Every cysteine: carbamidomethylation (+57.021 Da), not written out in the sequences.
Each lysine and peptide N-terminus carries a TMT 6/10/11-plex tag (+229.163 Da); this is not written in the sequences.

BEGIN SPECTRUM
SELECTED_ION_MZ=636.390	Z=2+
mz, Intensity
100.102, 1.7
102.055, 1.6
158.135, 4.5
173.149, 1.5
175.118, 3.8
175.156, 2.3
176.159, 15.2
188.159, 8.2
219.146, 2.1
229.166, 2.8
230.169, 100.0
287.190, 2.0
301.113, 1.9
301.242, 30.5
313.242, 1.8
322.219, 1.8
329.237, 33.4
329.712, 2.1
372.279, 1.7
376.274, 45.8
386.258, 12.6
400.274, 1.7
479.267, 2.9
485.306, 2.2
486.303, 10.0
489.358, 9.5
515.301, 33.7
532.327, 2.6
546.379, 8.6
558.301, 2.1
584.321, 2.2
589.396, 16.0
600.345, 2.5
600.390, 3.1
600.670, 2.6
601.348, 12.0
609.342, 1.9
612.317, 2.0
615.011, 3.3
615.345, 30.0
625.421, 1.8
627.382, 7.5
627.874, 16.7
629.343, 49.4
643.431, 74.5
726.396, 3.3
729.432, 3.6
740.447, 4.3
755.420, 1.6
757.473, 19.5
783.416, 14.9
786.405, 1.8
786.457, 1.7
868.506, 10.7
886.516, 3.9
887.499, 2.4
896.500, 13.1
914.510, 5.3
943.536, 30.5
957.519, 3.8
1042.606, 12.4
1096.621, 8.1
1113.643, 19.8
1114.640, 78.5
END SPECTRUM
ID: VGENPGIK (0.99)
Molecular formula: C51[13C]8H100N12[15N]2O16
Cleavages seen: 7 of 7
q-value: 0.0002
Measured neutral mass: 1270.765 Da
Residues whose order the peaks leave open: none
Interpreted peaks:
230.169,tag ion
643.431,y4
629.343,b4
376.274,y1
515.301,b3
329.237,b1
301.242,a1
943.536,y7
757.473,y5
627.874,p-NH3(2+)
783.416,b6
896.500,b7
386.258,b2
601.348,a4
868.506,y6-H2O
489.358,y2
546.379,y3
627.382,p-H2O(2+)
740.447,y5-NH3
886.516,y6
726.396,b5
612.317,b4-NH3
301.113,GEN internal
625.421,y4-H2O
322.219,y4(2+)
102.055,imm(E)
755.420,a6

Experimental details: Organism: Nematostella vectensis. The protein sample was treated with trypsin for digestion. Tandem mass spectra were obtained on Q Exactive.